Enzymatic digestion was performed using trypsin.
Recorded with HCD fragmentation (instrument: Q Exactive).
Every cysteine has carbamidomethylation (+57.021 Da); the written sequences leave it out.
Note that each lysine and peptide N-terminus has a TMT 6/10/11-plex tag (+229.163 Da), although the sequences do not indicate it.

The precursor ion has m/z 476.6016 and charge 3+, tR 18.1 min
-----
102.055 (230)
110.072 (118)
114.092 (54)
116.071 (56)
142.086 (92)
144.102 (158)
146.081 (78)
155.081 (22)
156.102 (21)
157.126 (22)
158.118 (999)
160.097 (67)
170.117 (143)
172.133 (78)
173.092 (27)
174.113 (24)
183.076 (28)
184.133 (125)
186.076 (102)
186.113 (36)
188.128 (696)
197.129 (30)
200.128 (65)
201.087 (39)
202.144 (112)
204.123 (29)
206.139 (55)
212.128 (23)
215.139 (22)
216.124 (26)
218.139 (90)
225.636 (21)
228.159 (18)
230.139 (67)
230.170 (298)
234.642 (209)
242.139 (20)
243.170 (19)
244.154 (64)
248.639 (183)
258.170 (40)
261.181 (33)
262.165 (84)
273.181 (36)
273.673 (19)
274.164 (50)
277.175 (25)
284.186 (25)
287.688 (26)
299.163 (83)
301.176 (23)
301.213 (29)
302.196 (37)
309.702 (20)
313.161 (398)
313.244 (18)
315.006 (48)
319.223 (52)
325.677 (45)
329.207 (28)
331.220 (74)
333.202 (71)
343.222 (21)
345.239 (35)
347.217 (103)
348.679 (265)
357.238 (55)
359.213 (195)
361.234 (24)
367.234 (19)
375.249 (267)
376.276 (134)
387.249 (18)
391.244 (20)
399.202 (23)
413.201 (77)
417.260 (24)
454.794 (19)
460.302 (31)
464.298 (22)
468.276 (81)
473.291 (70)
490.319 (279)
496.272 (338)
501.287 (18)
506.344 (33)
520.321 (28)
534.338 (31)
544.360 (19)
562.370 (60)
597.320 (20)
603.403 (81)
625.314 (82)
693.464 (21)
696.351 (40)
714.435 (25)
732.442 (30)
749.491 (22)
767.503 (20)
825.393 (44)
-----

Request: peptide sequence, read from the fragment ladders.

The precursor's neutral mass is 1426.783 Da, given m/z 476.6016 and charge 3+.

y series, read from the C-terminus, beginning at water plus a proton (19.018):
y1 376.276: +357.258 = K(+229.16)
y2 490.319: +114.043 = N
y3 603.403: +113.084 = L/I
y4 732.442: +129.039 = E
From: last y ion; to: whole peptide (MH+); difference: 695.35 = a gap, left open

Reading from the N-terminal end, the b series starts at a proton (1.007):
b1 359.213: +358.206 = E with the terminal +229.16
b2 496.272: +137.059 = H
b3 625.314: +129.042 = E
b4 696.351: +71.037 = A
b5 825.393: +129.042 = E
End of the b ladder to MH+ - H2O: 584.39 = a gap, left open

EHEAEINK, calculated mass 1426.782 Da, is the peptide that was matched. The masses do not tell L from I, so that choice is not read from the ladders.

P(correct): 99%
Labelled peaks: [(376.276, "y1"), (490.319, "y2"), (603.403, "y3"), (732.442, "y4"), (359.213, "b1"), (496.272, "b2"), (248.639, "b2^2"), (625.314, "b3"), (313.161, "b3^2"), (696.351, "b4"), (348.679, "b4^2"), (825.393, "b5"), (413.201, "b5^2"), (473.291, "y2-17"), (714.435, "y4-18"), (331.220, "a1"), (468.276, "a2"), (597.320, "a3"), (102.055, "imm. E"), (110.072, "imm. H"), (230.170, "cleaved tag")]